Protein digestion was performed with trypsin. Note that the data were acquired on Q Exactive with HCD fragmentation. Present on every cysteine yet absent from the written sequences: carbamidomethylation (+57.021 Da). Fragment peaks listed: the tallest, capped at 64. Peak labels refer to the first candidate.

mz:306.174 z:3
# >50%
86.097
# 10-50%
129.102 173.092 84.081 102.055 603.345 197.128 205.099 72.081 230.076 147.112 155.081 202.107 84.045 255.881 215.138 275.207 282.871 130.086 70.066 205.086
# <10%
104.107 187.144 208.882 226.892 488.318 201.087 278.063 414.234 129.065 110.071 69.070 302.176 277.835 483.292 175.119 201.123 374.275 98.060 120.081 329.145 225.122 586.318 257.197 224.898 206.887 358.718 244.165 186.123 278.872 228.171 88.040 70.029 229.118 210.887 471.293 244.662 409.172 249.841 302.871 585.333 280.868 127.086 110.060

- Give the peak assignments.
  y1	147.112
y2	275.207
y3	374.275
y4	488.318
y4(2+)	244.662
y5	603.345
y5(2+)	302.176
y6(2+)	358.718
b2	201.087
y1-18	129.102
y1-17	130.086
y2-18	257.197
y4-17	471.293
y5-18	585.333
y5-17	586.318
y7-18(2+)	414.234
a2	173.092
int. DNV	329.145
imm V	72.081
imm E-18	84.045
imm K-17	84.081
imm L/I	86.097
imm D	88.040
imm E	102.055

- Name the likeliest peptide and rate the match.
    AEIDNVKK, probability 0.99